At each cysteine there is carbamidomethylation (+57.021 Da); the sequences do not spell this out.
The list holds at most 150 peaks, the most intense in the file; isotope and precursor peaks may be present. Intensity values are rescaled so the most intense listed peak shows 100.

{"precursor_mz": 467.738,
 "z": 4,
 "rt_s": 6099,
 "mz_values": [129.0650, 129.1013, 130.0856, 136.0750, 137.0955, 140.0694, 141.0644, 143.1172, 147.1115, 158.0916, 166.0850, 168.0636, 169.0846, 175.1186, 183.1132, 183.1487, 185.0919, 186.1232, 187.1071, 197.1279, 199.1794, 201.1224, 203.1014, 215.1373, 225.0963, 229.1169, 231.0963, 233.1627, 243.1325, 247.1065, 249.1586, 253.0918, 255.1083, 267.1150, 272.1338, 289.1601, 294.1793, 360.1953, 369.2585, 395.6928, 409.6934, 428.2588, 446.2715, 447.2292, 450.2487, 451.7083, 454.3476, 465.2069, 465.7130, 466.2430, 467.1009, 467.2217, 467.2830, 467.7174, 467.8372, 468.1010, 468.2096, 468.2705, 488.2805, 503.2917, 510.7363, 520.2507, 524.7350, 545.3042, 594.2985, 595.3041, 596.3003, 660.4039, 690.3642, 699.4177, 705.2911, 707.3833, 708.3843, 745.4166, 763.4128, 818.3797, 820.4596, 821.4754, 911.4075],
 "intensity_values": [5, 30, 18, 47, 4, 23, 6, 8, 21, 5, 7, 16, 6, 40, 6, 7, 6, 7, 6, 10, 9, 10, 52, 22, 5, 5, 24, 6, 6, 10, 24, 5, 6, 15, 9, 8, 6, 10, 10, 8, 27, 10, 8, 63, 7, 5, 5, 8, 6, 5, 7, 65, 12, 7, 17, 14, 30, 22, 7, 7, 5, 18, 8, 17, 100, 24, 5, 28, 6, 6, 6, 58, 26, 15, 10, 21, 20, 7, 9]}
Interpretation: TELEDHSVHLLFSANR [firm, 99%]
PTMs: none
Elemental formula: C81H126N24O27
Cleavages seen: 9 of 15
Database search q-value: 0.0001
Order not fixed by the main ion series: T1-E2, L3-V8
Peak assignments: 175.12 = y1, 289.16 = y2, 360.20 = y3, 447.23 = y4, 594.30 = y5, 707.38 = y6, 820.46 = y7, 231.10 = b2, 911.41 = b8, 524.74 = b9++, 158.09 = y1-NH3, 272.13 = y2-NH3, 203.10 = a2, 187.11 = internal-SV, 215.14 = internal-EL-CO, 225.10 = internal-HS, 243.13 = internal-EL, 253.09 = internal-DH, 595.30 = y5 M+1, 708.38 = y6 M+1

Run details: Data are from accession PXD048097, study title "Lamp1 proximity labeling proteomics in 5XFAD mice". The material is from Mus musculus. Enzymatic digestion was performed using trypsin. Measured on Q Exactive (HCD).